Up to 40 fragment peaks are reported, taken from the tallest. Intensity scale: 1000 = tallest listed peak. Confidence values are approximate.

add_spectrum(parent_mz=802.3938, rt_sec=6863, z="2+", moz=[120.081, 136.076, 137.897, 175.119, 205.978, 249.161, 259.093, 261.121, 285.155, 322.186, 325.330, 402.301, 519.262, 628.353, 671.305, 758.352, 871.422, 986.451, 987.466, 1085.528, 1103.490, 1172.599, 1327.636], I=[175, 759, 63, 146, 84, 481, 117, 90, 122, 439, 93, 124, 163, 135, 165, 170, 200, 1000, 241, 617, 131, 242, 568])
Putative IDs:
#1 YLGNAVDLSSFDFR	firm
Molecular formula: C73H106N18O23
Cleavages seen: 8 of 13
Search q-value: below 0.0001
Observed mass: 1602.773 Da
Stretches of unproven order: Y1-L2, G3-A5, S10-D12
Identified fragments: 986.451 is y8, 136.076 is imm. Y, 1085.528 is y9, 1327.636 is y12, 249.161 is a2, 322.186 is y2, 871.422 is y7, 120.081 is imm. F, 758.352 is y6, 671.305 is y5, 519.262 is b5, 175.119 is y1, 285.155 is LGN internal

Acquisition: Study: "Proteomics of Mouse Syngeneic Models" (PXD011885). The sample is from Mus musculus. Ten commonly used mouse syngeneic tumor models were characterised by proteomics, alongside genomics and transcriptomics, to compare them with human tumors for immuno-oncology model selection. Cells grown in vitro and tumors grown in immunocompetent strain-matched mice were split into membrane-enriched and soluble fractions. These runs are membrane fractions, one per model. Sample conditions: strain: MC38; tumor type: colorectal cancer; extract: membrane-enriched fraction. The protein sample was treated with trypsin for digestion. Acquisition: HCD on Q Exactive.